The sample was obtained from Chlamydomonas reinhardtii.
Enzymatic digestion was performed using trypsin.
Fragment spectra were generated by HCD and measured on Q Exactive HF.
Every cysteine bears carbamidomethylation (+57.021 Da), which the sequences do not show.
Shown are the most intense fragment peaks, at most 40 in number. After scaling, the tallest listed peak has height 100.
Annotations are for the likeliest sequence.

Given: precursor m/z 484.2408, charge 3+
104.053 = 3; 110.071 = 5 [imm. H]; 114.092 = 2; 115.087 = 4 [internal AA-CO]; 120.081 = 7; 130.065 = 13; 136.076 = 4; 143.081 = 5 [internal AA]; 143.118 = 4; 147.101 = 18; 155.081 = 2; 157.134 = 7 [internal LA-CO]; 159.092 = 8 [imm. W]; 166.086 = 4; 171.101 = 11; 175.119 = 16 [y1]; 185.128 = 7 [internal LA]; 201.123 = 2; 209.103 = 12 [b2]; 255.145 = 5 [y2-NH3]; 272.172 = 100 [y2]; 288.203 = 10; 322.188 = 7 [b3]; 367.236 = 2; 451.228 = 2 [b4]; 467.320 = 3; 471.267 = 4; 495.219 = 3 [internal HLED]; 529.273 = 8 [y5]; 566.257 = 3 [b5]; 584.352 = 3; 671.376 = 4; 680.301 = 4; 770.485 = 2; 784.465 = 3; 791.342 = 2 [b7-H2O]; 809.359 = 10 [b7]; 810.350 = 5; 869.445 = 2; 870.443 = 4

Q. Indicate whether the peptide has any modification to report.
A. None.

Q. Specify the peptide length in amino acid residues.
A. The peptide has 13 residues.

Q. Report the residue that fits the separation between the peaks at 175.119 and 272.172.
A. Here the gap is 97.053, a match for proline (P) with its residue mass of 97.053.

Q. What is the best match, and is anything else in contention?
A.
1. AHLEDWGLAADPR 99%

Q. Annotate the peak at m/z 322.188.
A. Ion: b3. m/z: 322.188. Corresponds to the first 3 residues (AHL), charge 1+.

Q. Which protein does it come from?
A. Ion transport domain-containing protein (CHLRE_09g397142v5, A0A2K3DEN8), residues 1753 to 1765.